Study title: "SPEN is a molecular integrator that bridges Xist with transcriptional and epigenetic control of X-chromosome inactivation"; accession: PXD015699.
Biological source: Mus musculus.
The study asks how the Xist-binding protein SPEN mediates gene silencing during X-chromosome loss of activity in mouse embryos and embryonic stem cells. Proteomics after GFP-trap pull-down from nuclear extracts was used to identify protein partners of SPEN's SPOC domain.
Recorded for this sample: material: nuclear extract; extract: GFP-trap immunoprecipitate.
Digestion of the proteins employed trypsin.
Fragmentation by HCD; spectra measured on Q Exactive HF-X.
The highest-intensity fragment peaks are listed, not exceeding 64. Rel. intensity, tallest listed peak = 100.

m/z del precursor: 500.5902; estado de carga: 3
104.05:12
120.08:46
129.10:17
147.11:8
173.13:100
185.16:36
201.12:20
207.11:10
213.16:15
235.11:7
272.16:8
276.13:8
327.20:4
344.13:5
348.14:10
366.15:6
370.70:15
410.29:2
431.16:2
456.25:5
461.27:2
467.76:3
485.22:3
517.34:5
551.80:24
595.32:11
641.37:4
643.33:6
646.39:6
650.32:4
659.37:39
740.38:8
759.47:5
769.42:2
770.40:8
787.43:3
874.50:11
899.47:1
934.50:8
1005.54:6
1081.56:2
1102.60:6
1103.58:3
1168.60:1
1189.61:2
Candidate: SIMSFFQPTKEGK
Estimated probability: 99%
PTMs: none
Error: -0.2 ppm
Intensity explained: 65%
Bond coverage: 8 of 12
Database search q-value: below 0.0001
Protein match: DNA ligase 1 (Lig1, P37913)
Residues: 4-16
Precursor neutral mass: 1498.749 Da
Order not shown by the fragments: S1-I2, P8-T9, K10-G12
Fragment matches:
a2	173.13
imm F	120.08
y6	659.37
b2	201.12
y1-H2O	129.10
imm M	104.05
internal-MSF-H2O	348.14
internal-SF-CO	207.11
internal-FQ	276.13
y7-NH3	770.40
y1	147.11
y8	934.50
internal-SF	235.11
internal-MSF	366.15
internal-PTKE	456.25
internal-PTK	327.20
y6-H2O	641.37
y11^2	650.32
y7	787.43
y8^2	467.76
y7-H2O	769.42
y4	461.27
y9	1081.56
y10	1168.60
Likely also present: VIVSPMDLETIRK [z=3] - b2 213.16, y4 517.34, y6 759.47, y7 874.50, y8 1005.54, y9 1102.60